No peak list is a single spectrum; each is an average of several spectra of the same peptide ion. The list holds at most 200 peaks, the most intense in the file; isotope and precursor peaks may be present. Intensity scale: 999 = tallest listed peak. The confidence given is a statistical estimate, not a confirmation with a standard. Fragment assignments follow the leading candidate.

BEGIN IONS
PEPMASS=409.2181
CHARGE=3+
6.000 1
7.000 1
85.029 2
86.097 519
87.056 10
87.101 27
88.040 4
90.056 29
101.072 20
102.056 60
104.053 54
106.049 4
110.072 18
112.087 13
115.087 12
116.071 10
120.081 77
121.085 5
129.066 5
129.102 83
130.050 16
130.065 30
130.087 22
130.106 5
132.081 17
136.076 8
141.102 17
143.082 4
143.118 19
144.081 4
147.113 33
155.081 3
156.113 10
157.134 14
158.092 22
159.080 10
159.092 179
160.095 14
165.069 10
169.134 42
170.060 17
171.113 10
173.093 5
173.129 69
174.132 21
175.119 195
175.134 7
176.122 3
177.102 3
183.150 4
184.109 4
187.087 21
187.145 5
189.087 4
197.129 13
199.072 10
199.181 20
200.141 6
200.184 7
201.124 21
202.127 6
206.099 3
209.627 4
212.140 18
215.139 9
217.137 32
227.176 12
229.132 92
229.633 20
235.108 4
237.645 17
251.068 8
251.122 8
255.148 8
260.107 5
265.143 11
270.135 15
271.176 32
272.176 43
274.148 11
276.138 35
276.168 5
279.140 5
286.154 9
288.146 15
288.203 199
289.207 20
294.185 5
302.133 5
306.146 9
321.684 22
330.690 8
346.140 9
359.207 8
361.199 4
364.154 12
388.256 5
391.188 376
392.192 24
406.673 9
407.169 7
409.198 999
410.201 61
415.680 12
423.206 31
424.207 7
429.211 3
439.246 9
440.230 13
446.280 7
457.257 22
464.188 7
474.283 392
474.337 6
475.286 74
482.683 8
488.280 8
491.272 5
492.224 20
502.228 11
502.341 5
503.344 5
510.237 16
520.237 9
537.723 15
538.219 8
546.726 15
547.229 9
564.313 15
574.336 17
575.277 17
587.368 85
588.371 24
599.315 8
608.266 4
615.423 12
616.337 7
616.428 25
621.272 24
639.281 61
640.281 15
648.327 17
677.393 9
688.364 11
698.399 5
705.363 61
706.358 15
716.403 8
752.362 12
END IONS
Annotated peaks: Imm-L/I (86.10), y_3 (474.28), y_2 (288.20), y_1 (175.12), Imm-W (159.09), y_3-NH3^2 (229.13), y_4 (587.37), Imm-F (120.08), y_3 isotope (475.29), b_5 (639.28), Imm-E (102.06), Imm-M (104.05), b_2 (276.14), y_2-NH3 (271.18), b_3 (423.21), Imm-L/I isotope (87.10), b_5-H2O (621.27), y_4 isotope (588.37), y_1-NH3 (158.09), y_3-NH3 (457.26), y_3-NH3^2 isotope (229.63), y_2 isotope (289.21), b_4-H2O (492.22), b_2-CH4SO (212.14), b_5-CH4SO (575.28), y_3^2 (237.65), b_4 (510.24), b_5 isotope (640.28), Imm-W isotope (160.10), Imm-R-NH3 (112.09), b_6 (752.36), int. FSE (364.15), b_6-CH4SO (688.36), int. FSE-H2O (346.14), y_5 (716.40), b_3-CH4SO (359.21), b_3 isotope (424.21), y_5-H2O (698.40), Imm-F isotope (121.09), int. KF (276.17), y_4^2 (294.19), int. FS (235.11), y_1 isotope (176.12), int. ELW (429.21)
Suggested sequence: M(+15.99)KFSELWLR
P(correct): 99%
Modified residues: oxidation on M1
Calculated monoisotopic mass: 1224.6325 Da
Bond coverage: 7 of 8
Protein match: Phenylalanine--tRNA ligase beta subunit (pheT, P07395)
Position in protein: 1-9

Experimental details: The sample was taken from Escherichia coli. Fragmented using HCD.